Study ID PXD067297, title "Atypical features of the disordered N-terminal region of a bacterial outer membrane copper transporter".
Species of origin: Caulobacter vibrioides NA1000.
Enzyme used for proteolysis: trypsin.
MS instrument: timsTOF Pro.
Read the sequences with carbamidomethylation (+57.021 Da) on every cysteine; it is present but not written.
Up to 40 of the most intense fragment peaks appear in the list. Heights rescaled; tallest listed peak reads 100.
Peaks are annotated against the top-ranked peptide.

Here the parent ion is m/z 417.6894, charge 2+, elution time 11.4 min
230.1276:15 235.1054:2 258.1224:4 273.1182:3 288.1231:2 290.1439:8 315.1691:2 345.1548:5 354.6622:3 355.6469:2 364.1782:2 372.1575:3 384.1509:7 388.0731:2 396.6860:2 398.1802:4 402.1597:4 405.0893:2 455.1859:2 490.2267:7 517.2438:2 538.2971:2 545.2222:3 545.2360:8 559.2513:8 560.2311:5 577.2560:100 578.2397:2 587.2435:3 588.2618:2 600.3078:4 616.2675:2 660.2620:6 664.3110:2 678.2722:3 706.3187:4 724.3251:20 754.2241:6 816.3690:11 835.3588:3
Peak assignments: nothing assigned
Sequences that fit: unassigned